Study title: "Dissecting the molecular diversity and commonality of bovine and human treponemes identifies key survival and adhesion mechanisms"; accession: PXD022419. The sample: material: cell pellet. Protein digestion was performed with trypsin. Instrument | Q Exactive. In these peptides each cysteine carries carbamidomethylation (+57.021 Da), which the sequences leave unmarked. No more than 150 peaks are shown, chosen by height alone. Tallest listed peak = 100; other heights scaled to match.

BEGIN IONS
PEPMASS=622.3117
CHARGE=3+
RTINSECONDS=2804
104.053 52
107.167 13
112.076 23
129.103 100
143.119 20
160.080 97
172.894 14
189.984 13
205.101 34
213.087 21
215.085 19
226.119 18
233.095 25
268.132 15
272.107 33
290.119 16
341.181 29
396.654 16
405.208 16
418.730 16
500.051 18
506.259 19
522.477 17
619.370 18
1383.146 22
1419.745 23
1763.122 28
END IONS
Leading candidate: MTGIPDKGMDISLTSGNK
Assignment confidence: 60%
Also possible: none of these (confidence 40%)
Labelled peaks: 405.21 y4+, 506.26 y5+, 233.10 b2+, 290.12 b3+, 129.10 y1-H2O+, 215.09 b2-H2O+, 272.11 b3-H2O+, 205.10 a2+, 341.18 PDK internal, 104.05 imm(M)